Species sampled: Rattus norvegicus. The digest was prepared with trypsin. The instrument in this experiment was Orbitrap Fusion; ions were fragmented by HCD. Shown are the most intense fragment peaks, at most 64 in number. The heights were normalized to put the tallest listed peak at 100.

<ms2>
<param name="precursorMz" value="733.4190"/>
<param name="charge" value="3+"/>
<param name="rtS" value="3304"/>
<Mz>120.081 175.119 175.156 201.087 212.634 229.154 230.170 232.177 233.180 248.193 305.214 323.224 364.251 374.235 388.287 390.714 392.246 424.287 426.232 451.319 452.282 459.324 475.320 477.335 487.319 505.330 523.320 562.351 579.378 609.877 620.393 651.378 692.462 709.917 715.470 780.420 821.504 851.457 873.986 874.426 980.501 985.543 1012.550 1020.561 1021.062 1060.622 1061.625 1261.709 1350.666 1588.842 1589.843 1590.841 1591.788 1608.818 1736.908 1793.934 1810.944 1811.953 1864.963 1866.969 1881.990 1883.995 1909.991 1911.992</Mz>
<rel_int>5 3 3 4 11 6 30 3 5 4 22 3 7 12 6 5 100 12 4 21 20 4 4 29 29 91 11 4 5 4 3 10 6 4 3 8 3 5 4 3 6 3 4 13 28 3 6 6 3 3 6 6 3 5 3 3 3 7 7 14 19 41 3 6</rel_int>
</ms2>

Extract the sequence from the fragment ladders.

The 3+ precursor ion, m/z 733.4190, has neutral mass 2197.235 Da.

y series from the C-terminal end, starting value H2O + H+ (19.018):
y1 451.319: +432.301 = K(+304.21)
y2 579.378: +128.059 = Q
y3 692.462: +113.084 = L/I
y4 821.504: +129.042 = E
Remainder from the last y ion to MH+: 1376.74 = a stretch that the mass alone does not identify

Take a proton (1.007) as the start and read the b series from the N-terminus:
b1 452.282: +451.275 = F with the terminal +304.21
b2 523.320: +71.038 = A
b3 651.378: +128.058 = Q
b4 780.420: +129.042 = E
b5 851.457: +71.037 = A
b6 980.501: +129.044 = E

Given the precursor mass, the b ion at 980.501 and the y ion at 821.504 break bonds that are 397.24 apart: a stretch that the mass alone does not identify

Together the steps give (tmtpro)-FAQEAE(397.24 Da)ELQK(tmtpro), with each open stretch written as its mass. I and L are not distinguished.

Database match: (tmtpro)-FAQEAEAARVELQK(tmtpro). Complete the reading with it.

The gap of 397.24 is AARV, calculated 397.244.
Calculated mass 2197.235 Da; observed 2197.235 Da.

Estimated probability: 99%
Assignments: 451.319 (y1+ +K(tmtpro)) | 579.378 (y2+ +Q) | 692.462 (y3+ +L) | 821.504 (y4+ +E) | 609.877 (y8++) | 709.917 (y10++ +AE) | 873.986 (y13++ +AQE) | 452.282 (b1+ +(tmtpro)-F) | 523.320 (b2+ +A) | 651.378 (b3+ +Q) | 780.420 (b4+ +E) | 851.457 (b5+ +A) | 980.501 (b6+ +E) | 562.351 (y2-NH3+) | 424.287 (a1+) | 120.081 (imm(F)) | 305.214 (tag ion)